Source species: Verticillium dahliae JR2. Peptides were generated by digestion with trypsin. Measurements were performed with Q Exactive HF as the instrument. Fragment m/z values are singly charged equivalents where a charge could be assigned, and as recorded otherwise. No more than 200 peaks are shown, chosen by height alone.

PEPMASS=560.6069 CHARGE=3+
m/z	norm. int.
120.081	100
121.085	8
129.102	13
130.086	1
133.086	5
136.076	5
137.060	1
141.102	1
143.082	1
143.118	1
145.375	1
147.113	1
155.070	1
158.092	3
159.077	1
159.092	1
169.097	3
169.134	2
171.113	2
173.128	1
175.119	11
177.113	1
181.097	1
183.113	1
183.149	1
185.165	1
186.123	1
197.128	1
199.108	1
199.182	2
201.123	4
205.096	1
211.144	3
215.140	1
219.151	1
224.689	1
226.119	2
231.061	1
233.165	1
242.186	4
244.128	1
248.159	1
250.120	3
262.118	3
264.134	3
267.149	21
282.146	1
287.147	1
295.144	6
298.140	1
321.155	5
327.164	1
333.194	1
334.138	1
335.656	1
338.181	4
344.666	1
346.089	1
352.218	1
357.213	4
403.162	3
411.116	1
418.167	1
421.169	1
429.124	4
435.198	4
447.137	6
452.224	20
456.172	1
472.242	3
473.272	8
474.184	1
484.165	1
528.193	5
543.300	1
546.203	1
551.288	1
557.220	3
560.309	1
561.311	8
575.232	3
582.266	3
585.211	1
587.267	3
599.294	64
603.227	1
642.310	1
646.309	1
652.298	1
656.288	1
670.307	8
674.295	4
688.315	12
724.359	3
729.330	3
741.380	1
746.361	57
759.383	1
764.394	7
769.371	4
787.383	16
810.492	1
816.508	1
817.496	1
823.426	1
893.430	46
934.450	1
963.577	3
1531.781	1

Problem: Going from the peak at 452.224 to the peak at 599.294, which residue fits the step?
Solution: The observed gap, 147.070, agrees with the residue mass of phenylalanine (F), 147.068.

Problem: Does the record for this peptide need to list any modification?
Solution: The answer is no.

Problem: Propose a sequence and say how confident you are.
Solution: {"IKDDDTVFFFNYR": "very strong"}

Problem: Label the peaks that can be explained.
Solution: imm(F) 120.081; imm(F) isotope 121.085; imm(Y) 136.076; y1-NH3 158.092; internal TV-CO 173.128; y1 175.119; internal TV-H2O 183.113; internal TV 201.123; internal DD 231.061; b2 242.186; internal KD 244.128; internal FN 262.118; internal FF-CO 267.149; internal FF 295.144; y2-NH3 321.155; b6-H2O++ 335.656; y2 338.181; internal DDD 346.089; b3 357.213; y3-NH3 435.198; internal DDDT 447.137; y3 452.224; b4 472.242; internal KDDD 474.184; y4-NH3 582.266; b5 587.267; y4 599.294; b6-H2O 670.307; b6 688.315; y5-NH3 729.330; y5 746.361; a7 759.383; b7-H2O 769.371; b7 787.383; y6 893.430; b8 934.450

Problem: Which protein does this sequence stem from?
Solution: 2,3-bisphosphoglycerate-independent phosphoglycerate mutase (BJF96_g4189, A0A2J8C680), residues 255 to 267.

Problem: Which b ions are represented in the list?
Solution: b2, b3, b4, b5, b6, b7 and b8.

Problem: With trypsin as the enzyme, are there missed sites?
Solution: Cleavage was missed after K2, for a total of 1.